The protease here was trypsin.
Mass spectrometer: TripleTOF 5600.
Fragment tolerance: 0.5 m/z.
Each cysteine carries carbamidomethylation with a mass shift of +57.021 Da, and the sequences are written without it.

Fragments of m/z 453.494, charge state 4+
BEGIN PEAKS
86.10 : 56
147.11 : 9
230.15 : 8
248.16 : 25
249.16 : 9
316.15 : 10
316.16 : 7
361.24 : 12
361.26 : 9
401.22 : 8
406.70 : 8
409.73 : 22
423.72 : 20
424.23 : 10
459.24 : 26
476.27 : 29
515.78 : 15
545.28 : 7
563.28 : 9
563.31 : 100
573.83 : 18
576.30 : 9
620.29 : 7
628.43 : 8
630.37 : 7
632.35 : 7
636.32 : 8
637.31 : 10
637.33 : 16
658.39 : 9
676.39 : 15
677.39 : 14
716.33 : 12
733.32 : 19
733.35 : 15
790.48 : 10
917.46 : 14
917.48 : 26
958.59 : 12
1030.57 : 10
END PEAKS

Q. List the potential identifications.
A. YDMSGARLALILCVTK (99%)

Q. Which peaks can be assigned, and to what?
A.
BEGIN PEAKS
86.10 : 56 [immonium L/I]
147.11 : 9 [y1+]
230.15 : 8 [y2-H2O+]
248.16 : 25 [y2+]
249.16 : 9 [?]
316.15 : 10 [?]
316.16 : 7 [?]
361.24 : 12 [?]
361.26 : 9 [?]
401.22 : 8 [?]
406.70 : 8 [?]
409.73 : 22 [?]
423.72 : 20 [y7++]
424.23 : 10 [?]
459.24 : 26 [y8++]
476.27 : 29 [?]
515.78 : 15 [y9++]
545.28 : 7 [?]
563.28 : 9 [?]
563.31 : 100 [?]
573.83 : 18 [?]
576.30 : 9 [?]
620.29 : 7 [y5+]
628.43 : 8 [?]
630.37 : 7 [?]
632.35 : 7 [?]
636.32 : 8 [?]
637.31 : 10 [?]
637.33 : 16 [?]
658.39 : 9 [y12++]
676.39 : 15 [?]
677.39 : 14 [?]
716.33 : 12 [y6-NH3+]
733.32 : 19 [y6+]
733.35 : 15 [?]
790.48 : 10 [?]
917.46 : 14 [?]
917.48 : 26 [y8+]
958.59 : 12 [?]
1030.57 : 10 [y9+]
END PEAKS

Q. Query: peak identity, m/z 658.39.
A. For m/z 658.39, the assignment is y12++: the last 12 residues (GARLALILCVTK), charge 2+.

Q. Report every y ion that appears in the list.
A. y1, y2, y5, y6, y7, y8, y9 and y12.

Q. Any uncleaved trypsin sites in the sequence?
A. Missed cleavages: 1; C-terminal to R7.